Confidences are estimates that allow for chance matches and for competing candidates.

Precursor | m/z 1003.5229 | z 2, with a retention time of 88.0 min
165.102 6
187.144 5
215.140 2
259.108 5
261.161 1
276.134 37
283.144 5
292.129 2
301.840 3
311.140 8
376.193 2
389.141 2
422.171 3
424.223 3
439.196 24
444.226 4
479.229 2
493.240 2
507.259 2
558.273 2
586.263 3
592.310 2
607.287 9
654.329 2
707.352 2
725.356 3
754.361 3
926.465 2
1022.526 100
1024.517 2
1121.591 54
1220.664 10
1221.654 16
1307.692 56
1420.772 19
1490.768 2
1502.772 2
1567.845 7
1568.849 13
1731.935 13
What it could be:
1. FQYFISVVPTVYSVSGGR (0.99)
Modifications: none
Elemental formula: C95H140N22O26
Theoretical neutral mass: 2005.0309 Da
Precursor error: +0.2 ppm
Order not shown by the fragments: F1-Q2, P9-V11, Y12-V14, S15-R18
Peaks accounted for: 376.193: y4+; 725.356: y7+; 1022.526: y10+; 1121.591: y11+; 1220.664: y12+; 1307.692: y13+; 1420.772: y14+; 1567.845: y15+; 276.134: b2+; 439.196: b3+; 586.263: b4+; 707.352: y7-H2O+; 259.108: b2-NH3+; 422.171: b3-NH3+; 558.273: a4+; 261.161: internal FI; 283.144: internal YF-CO; 292.129: internal QY; 311.140: internal YF; 424.223: internal YFI

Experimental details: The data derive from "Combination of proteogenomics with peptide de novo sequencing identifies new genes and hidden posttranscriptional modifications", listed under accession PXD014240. The biological material was derived from Sordaria macrospora. Sample conditions: strain: R19027 (wild type); genotype: wild type; genome: PRJNA391581; material: mycelium; time: 7 days; medium: BMM liquid medium; method: trypsin digestion, pH 8. The peptides result from digestion with trypsin.